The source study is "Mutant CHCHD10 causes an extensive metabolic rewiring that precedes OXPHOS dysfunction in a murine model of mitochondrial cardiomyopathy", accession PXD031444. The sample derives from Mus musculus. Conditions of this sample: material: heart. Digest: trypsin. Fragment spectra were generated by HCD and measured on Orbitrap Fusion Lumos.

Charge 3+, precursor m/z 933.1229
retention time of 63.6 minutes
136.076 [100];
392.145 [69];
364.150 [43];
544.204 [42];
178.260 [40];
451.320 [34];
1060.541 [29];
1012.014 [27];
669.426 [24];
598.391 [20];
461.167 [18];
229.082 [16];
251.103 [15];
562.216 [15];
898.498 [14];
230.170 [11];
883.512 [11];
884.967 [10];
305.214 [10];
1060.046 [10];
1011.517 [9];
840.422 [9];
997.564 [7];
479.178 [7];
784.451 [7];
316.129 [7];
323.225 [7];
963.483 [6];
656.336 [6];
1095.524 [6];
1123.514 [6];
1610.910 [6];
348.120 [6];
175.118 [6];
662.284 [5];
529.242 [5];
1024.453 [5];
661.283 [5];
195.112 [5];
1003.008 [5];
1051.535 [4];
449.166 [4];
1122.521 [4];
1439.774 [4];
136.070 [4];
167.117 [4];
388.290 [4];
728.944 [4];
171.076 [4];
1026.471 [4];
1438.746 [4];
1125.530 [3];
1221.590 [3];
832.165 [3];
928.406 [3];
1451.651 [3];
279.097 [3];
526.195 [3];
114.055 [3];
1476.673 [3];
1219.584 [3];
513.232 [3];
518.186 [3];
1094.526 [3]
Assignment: (ac)-ADYSTVPPPSSGSAGGGGGGVVNDAFK(tmtpro) (firm)
Modifications: acetylation on the N-terminus and a TMTpro tag on K27
Calculated monoisotopic mass: 2796.3527 Da
Mass error: -2.1 ppm
Explained intensity: 59%
Backbone bonds with an ion: 13 of 26
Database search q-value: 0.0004
Protein match: Far upstream element-binding protein 1 (Fubp1, Q91WJ8)
Neutral mass: 2796.347 Da
Peak labels: b1+ = 114.055, Imm-Y = 136.076, int. PP-CO = 167.117, int. PP = 195.112, b2+ = 229.082, int. YS = 251.103, int. DY = 279.097, whole tag = 305.214, a3+ = 364.150, b3+ = 392.145, y1+ = 451.320, b4-H2O+ = 461.167, b4+ = 479.178, int. PPSSGS = 513.232, b5-H2O+ = 562.216, y2+ = 598.391, b6-H2O+ = 661.283, y3+ = 669.426, y4+ = 784.451, y5+ = 898.498, y6+ = 997.564, y20-NH3++ = 1003.008, y20++ = 1011.517, y21-NH3++ = 1051.535, y21++ = 1060.046, y13+ = 1438.746